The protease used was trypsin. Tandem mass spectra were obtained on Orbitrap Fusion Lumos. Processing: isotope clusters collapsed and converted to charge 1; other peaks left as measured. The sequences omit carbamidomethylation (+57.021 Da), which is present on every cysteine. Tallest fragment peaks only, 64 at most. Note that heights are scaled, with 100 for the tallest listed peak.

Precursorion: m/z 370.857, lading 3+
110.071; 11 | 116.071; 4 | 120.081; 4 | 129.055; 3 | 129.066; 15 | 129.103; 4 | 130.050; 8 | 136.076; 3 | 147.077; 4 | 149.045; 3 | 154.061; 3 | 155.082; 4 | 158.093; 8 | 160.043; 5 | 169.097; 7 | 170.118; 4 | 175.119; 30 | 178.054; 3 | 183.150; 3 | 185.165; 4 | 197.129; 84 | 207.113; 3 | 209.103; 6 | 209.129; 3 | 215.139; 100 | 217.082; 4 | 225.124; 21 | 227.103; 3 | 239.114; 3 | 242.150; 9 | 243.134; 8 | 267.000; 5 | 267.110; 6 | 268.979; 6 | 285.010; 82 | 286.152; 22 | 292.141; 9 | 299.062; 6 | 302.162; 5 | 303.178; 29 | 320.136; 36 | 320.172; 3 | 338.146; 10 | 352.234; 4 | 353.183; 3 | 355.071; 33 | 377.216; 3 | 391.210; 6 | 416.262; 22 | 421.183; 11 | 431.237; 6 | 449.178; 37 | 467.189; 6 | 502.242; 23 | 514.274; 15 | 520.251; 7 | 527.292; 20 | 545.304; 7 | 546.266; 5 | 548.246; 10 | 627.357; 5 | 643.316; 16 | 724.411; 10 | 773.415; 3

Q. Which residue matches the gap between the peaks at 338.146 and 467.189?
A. The gap comes to 129.043. The residue that fits is glutamate (E), residue mass 129.043.

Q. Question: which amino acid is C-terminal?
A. R = arginine.

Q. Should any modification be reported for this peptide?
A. No.

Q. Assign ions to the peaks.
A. 175.119 (y1 +R), 303.178 (y2 +Q), 416.262 (y3 +L), 545.304 (y4 +E), 773.415 (y6 +EV), 338.146 (b3 +EAH), 467.189 (b4 +E), 158.093 (y1-NH3), 286.152 (y2-NH3), 527.292 (y4-H2O), 320.136 (b3-H2O), 449.178 (b4-H2O), 548.246 (b5-H2O), 110.071 (imm(H))

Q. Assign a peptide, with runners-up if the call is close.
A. EAHEVELQR (0.99)

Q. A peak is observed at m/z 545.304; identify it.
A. It is y4 at m/z 545.304: the last 4 residues (ELQR), charge 1+.

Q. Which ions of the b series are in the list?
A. b3 and b4.

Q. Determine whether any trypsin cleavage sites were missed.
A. None.